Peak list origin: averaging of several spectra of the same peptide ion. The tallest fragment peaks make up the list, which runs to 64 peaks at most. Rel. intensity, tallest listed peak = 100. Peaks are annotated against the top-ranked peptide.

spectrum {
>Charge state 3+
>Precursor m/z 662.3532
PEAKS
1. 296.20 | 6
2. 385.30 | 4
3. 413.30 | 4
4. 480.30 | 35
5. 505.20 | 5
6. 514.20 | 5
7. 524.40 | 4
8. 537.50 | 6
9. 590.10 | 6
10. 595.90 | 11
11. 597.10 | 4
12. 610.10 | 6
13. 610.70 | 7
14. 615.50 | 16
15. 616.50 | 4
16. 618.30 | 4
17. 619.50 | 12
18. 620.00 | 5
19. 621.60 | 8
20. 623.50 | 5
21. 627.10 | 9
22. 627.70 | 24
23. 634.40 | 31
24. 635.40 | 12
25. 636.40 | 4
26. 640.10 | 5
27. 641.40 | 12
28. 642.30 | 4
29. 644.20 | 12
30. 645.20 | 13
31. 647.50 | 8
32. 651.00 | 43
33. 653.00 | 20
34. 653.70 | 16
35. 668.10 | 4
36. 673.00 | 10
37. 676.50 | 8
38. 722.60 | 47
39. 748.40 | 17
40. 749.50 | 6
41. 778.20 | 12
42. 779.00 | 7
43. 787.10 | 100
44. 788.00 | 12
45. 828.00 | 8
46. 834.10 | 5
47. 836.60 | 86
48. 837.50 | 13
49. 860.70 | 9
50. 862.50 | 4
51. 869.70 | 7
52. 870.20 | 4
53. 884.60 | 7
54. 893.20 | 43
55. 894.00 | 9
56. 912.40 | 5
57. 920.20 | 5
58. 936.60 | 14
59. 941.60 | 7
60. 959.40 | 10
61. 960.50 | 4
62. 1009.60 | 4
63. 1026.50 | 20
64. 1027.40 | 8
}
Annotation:
m/z 787.10: y14^2
m/z 836.60: y15^2
m/z 722.60: y13^2
m/z 893.20: y16^2
m/z 480.30: y9^2
m/z 634.40: y6
m/z 1026.50: b9
m/z 748.40: y7
m/z 615.50: y11^2
m/z 936.60: y17^2
m/z 619.50: b11^2
m/z 641.40: b6
m/z 635.40: y6 iso1
m/z 595.90: y16^3
m/z 673.00: y12^2
m/z 959.40: y9
m/z 1027.40: b9 iso1
m/z 676.50: b12^2
m/z 869.70: b16^2
m/z 296.20: b3-H2O
m/z 749.50: y7 iso1
m/z 920.20: b17^2
m/z 834.10: b15^2
m/z 862.50: y8
m/z 960.50: y9 iso1
m/z 413.30: b4
m/z 385.30: a4
m/z 642.30: b6 iso1
m/z 524.40: b5-H2O
Hits:
#1 LSIVEVDRNPNNPAFATK (near certain, 99%)
Theoretical neutral mass: 1984.0378 Da
Backbone bonds with an ion: 14 of 17
Protein match: Probable clathrin heavy chain (chc1, Q10161)
Order not shown by the fragments: R8-N9, P13-F15

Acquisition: The analysed material came from Schizosaccharomyces pombe. Peptides were fragmented with CID. Fragment tolerance: 0.5 m/z.